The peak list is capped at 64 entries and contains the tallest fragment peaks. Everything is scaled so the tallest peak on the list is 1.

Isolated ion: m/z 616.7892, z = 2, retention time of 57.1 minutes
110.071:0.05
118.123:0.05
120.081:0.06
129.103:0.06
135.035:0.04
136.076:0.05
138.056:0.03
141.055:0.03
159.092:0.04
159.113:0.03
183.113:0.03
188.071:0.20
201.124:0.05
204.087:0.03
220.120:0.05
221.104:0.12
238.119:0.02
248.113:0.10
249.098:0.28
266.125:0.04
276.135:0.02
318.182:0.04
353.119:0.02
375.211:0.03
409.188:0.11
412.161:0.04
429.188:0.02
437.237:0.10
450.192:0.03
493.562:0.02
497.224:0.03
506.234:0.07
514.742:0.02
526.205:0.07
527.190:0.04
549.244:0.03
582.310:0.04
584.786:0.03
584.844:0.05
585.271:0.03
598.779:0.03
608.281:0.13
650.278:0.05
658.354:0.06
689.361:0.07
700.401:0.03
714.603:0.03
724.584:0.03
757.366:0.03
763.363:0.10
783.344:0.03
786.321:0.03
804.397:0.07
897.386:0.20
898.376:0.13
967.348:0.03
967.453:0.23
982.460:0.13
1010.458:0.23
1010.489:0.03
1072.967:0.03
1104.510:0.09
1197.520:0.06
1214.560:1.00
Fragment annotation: 318.18: y2, 689.36: y6, 804.40: y7, 967.45: y8, 1104.51: y9, 266.13: b2, 429.19: b3, 514.74: b9++, 248.11: b2-H2O, 249.10: b2-NH3, 412.16: b3-NH3, 526.21: b4-H2O, 527.19: b4-NH3, 783.34: b7-NH3, 897.39: b8-H2O, 898.38: b8-NH3, 506.23: b9-NH3++, 608.28: precursor-NH3++, 110.07: H immonium, 136.08: Y immonium, 159.09: W immonium
First choice: QHYDGKADLW 0.99
Modified residues: none
Elemental formula: C56H77N15O17
Monoisotopic mass: 1231.5622 Da
Matched intensity: 36%
Bonds covered: 6 of 9
Protein match: Serine/threonine-protein kinase ULK1 (ULK1, O75385)
Species: Homo sapiens

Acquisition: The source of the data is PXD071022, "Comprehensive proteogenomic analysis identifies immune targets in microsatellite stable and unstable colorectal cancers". Taxon: Homo sapiens. These are peptides measured without any protease digest. Instrument used: Orbitrap Ascend.